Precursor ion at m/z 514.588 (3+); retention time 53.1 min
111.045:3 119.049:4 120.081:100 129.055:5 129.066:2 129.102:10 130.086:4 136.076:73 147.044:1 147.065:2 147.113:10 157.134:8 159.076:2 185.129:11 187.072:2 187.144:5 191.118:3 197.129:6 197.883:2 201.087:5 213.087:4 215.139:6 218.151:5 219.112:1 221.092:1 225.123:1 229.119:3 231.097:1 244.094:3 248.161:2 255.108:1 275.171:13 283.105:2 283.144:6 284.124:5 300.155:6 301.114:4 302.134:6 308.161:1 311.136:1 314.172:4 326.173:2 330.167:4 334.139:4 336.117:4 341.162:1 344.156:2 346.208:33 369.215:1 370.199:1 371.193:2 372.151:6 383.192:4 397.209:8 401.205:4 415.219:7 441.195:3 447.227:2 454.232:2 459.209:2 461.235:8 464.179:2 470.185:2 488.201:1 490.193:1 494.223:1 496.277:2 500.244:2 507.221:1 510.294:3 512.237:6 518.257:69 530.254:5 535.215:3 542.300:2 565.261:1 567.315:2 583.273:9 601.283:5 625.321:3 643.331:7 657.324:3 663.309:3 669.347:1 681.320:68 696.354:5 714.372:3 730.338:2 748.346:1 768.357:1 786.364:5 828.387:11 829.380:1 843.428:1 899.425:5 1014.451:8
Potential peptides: {"IAETIDAFYGDAGAK": 0.99}
Mods: none
Cleavages seen: 13 of 14
From protein: BAR domain-containing protein (SMACR_03144, A0A8S9A0L1)
Protein positions: 70-84
Taxon: Sordaria macrospora
Precursor neutral mass: 1540.742 Da
Matched peaks: Imm-F at 120.081; Imm-Y at 136.076; y6 at 518.257; y7 at 681.320; y4 at 346.208; y3 at 275.171; b2 at 185.129; y8 at 828.387; y1 at 147.113; y1-H2O at 129.102; b4-H2O at 397.209; y5 at 461.235; y10 at 1014.451; a2 at 157.134; b4 at 415.219; b6 at 643.331; internal-TI-H2O at 197.129; internal-FY-CO at 283.144; internal-AET at 302.134; internal-IDA at 300.155; internal-TI at 215.139; b7-H2O at 696.354; y2 at 218.151; internal-TI-CO at 187.144; internal-AET-H2O at 284.124; internal-AE at 201.087; y9 at 899.425; internal-YGD at 336.117; internal-ET-H2O at 213.087; y1-NH3 at 130.086; internal-TIDA at 401.205; internal-DAF at 334.139; b3 at 314.172; internal-TID at 330.167; internal-GDAG at 301.114; internal-GDA at 244.094; b6-H2O at 625.321; internal-AF-CO at 191.118; internal-ID at 229.119; b7 at 714.372; b5-H2O at 510.294; y7-H2O at 663.309; internal-DA at 187.072; y6-H2O at 500.244; internal-IDAF at 447.227; internal-DA-CO at 159.076; internal-ETID at 459.209; internal-AG at 129.066; internal-ET at 231.097; internal-AF at 219.112; y7^2 at 341.162; b8-H2O at 843.428; internal-FY at 311.136; internal-YG at 221.092

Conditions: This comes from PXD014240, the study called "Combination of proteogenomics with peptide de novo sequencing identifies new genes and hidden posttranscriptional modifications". organism=Sordaria macrospora. The sample: strain: R19027 (wild type); genotype: wild type; genome: PRJNA391581; material: mycelium; time: 7 days; medium: BMM liquid medium; method: trypsin digestion, pH 8. Protease: trypsin.